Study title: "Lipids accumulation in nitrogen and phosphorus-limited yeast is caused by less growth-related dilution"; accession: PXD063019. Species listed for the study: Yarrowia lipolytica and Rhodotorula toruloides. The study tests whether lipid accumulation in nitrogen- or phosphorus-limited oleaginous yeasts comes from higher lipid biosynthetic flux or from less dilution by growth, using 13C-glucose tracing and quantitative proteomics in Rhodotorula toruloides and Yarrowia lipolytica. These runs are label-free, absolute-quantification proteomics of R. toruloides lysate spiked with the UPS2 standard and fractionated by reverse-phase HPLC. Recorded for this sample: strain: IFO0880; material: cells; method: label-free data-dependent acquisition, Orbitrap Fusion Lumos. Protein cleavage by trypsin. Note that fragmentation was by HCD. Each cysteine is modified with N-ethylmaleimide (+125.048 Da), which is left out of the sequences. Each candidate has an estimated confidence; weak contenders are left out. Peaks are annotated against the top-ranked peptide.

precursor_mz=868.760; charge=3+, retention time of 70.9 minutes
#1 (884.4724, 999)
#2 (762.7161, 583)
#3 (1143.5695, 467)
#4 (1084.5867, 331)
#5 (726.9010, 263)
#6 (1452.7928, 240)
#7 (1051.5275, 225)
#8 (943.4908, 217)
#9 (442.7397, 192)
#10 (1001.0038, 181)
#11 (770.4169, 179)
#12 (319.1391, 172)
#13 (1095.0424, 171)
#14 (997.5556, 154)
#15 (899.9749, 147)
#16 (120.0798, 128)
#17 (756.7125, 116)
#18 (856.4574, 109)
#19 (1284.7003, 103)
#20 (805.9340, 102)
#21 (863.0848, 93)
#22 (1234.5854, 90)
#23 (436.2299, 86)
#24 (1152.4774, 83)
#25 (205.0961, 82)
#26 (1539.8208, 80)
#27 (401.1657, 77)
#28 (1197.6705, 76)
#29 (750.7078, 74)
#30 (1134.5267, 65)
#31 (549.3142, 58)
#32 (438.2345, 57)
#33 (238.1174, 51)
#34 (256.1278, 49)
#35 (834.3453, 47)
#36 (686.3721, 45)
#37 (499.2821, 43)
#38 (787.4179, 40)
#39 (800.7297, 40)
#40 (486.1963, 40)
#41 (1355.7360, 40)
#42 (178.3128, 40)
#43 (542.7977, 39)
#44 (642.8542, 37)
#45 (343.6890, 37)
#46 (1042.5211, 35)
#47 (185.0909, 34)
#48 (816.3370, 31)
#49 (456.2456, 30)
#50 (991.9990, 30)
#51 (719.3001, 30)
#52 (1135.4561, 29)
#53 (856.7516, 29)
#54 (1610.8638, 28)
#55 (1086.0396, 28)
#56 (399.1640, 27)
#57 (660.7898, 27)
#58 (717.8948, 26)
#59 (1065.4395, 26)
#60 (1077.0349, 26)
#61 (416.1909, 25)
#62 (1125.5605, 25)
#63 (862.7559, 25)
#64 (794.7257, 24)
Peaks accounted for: 884.4724 = y8 | 762.7161 = y23+++ | 1143.5695 = y23++ | 1084.5867 = y10 | 726.9010 = y14++ | 1452.7928 = y14 | 1051.5275 = y21++ | 943.4908 = y19++ | 442.7397 = y8++ | 1001.0038 = y20++ | 770.4169 = y15++ | 319.1391 = b3 | 1095.0424 = y22++ | 997.5556 = y9 | 899.9749 = y18++ | 120.0798 = Imm-F | 856.4574 = y17++ | 1284.7003 = y12 | 805.9340 = y16++ | 863.0848 = parent-NH3+++ | 436.2299 = y4 | 1152.4774 = b12 | 205.0961 = b2 | 1539.8208 = y15 | 401.1657 = PSTD internal | 1197.6705 = y11 | 549.3142 = y5 | 238.1174 = ASP-H2O internal | 256.1278 = ASP internal | 686.3721 = y6 | 499.2821 = y9++ | 787.4179 = y7 | 800.7297 = y24+++ | 486.1963 = b5-NH3 | 1355.7360 = y13 | 542.7977 = y10++ | 642.8542 = y12++ | 343.6890 = y6++ | 1042.5211 = y21-H2O++ | 185.0909 = PS internal | 456.2456 = PASLS internal | 991.9990 = y20-H2O++ | 719.3001 = b7 | 1135.4561 = b12-NH3 | 1610.8638 = y16 | 1086.0396 = y22-H2O++ | 399.1640 = b4-NH3 | 717.8948 = y14-H2O++ | 1065.4395 = b11 | 416.1909 = b4 | 862.7559 = parent-H2O+++
Peptide call: FGNPSTDSSTASPASLSLPTHLGGFR, firm, 99%
Elemental formula: C113H174N32O39 | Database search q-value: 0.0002 | Measured neutral mass: 2603.258 Da | Order taken from the database: F1-G2, G23-R26